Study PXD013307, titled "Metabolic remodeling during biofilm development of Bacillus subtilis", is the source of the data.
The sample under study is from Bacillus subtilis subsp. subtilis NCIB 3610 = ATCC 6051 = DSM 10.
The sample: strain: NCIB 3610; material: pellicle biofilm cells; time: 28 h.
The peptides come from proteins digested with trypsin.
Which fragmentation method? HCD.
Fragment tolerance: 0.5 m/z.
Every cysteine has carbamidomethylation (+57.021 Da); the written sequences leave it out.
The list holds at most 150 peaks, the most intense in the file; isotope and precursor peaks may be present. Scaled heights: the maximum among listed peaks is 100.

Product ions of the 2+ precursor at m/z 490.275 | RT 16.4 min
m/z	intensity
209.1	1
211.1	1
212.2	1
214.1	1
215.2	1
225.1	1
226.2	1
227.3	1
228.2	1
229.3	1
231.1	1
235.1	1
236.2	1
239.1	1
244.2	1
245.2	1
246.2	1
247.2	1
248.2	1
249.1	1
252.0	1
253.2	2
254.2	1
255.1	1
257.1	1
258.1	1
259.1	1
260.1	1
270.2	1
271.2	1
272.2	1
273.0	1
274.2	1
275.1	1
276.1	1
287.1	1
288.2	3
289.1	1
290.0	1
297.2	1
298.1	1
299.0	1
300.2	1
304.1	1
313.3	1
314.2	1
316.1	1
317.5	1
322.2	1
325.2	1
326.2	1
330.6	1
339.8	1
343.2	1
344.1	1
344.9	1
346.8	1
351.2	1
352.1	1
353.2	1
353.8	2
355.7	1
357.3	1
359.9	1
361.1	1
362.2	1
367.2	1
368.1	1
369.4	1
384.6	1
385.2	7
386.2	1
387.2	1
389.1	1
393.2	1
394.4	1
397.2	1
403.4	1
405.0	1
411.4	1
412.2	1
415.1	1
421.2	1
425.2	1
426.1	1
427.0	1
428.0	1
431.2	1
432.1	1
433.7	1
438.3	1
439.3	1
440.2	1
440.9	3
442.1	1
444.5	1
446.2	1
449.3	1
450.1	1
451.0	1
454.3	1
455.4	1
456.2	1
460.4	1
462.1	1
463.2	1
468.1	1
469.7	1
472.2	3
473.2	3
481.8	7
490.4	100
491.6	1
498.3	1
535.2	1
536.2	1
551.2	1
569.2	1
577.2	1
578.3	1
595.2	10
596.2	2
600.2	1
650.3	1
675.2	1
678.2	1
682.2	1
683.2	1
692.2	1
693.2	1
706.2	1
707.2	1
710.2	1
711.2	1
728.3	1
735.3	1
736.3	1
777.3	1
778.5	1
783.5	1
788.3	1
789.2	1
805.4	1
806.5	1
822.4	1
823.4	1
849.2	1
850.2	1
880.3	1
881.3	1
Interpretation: LRDPSHVR 99%
Backbone bonds with an ion: 5 of 7 | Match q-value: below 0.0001 | Source protein: Uncharacterized methyltransferase YcgJ (ycgJ, O31474) | Residues: 159-166 | Species: Bacillus subtilis | Residues the ladder does not order: L1-R2, P4-S5
Assignments: {"274.2": "y2", "595.2": "y5", "710.2": "y6", "270.2": "b2", "385.2": "b3", "569.2": "b5", "706.2": "b6", "353.8": "b6^2", "805.4": "b7", "403.4": "b7^2", "577.2": "y5-18", "253.2": "b2-17", "368.1": "b3-17", "777.3": "a7", "386.2": "b3 M+1", "596.2": "y5 M+1", "707.2": "b6 M+1", "711.2": "y6 M+1", "806.5": "b7 M+1"}